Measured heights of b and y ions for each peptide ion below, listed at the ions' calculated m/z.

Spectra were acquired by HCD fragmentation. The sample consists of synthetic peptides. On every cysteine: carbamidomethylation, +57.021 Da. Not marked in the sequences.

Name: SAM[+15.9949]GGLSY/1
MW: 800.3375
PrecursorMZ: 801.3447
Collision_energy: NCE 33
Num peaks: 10
159.0764 12 b2
182.0812 11 y1
269.1132 59 y2
306.1118 41 b3
363.1333 19 b4
382.1973 13 y3
420.1548 100 b5
533.2388 48 b6
620.2708 19 b7
643.2756 10 y6

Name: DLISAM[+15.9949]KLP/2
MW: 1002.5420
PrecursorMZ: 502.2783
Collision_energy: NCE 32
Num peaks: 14
116.0706 100 y1
229.1183 67 b2
229.1547 3 y2
331.6807 1 y6(2+)
342.2024 11 b3
357.2496 4 y3
388.2227 6 y7(2+)
429.2344 3 b4
500.2715 3 b5
504.2850 3 y4
575.3221 5 y5
647.3069 8 b6
662.3542 18 y6
888.4859 17 b8

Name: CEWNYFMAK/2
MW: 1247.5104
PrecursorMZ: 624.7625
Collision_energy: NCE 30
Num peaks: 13
147.1128 23 y1
218.1499 29 y2
290.0805 61 b2
349.1904 30 y3
476.1598 13 b3
480.2258 3 y7(2+)
496.2588 32 y4
590.2028 3 b4
659.3221 25 y5
753.2661 3 b5
773.3651 44 y6
959.4444 100 y7
1088.4869 12 y8